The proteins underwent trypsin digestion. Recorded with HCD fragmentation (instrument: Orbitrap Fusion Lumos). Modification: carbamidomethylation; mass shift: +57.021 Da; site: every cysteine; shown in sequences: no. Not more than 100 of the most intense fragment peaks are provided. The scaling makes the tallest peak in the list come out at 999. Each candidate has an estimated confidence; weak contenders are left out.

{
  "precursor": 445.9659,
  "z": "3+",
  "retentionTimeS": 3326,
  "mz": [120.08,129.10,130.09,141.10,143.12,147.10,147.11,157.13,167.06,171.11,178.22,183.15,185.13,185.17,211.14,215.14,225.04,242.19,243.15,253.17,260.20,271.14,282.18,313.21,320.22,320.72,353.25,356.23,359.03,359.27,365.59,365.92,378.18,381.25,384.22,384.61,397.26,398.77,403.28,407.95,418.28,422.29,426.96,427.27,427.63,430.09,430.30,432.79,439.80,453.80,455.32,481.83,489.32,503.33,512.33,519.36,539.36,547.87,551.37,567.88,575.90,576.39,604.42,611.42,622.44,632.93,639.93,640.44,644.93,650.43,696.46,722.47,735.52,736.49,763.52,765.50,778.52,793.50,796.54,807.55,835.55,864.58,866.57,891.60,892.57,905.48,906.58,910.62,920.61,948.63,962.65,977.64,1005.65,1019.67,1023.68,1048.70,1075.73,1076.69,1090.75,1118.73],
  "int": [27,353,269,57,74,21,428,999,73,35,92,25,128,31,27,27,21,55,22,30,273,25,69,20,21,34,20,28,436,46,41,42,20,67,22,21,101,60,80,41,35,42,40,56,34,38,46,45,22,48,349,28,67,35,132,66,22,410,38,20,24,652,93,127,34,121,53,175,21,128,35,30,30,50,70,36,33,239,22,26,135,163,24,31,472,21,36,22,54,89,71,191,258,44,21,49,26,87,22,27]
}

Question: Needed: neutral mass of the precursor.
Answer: 1334.876 Da, i.e. (m/z − 1.00728) × 3.

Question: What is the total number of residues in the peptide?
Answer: Residues: 11.

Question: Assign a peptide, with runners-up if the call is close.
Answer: AIK[GG]LRPIAVIK (99%)

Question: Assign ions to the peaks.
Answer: 147.11 y1 | 260.20 y2 | 359.27 y3 | 430.30 y4 | 640.44 y6 | 320.72 y6²⁺ | 796.54 y7 | 398.77 y7²⁺ | 455.32 y8²⁺ | 576.39 y9²⁺ | 632.93 y10²⁺ | 422.29 y10³⁺ | 185.13 b2 | 696.46 b5 | 793.50 b6 | 397.26 b6²⁺ | 453.80 b7²⁺ | 489.32 b8²⁺ | 1076.69 b9 | 129.10 y1-H2O | 130.09 y1-NH3 | 242.19 y2-H2O | 567.88 y9-NH3²⁺ | 157.13 a2 | 765.50 a6 | 1048.70 a9 | 143.12 internal AV-CO | 171.11 internal AV | 183.15 internal PI-CO | 211.14 internal PI | 282.18 internal PIA | 356.23 internal IK[GG] | 381.25 internal PIAV | 512.33 internal K[GG]LR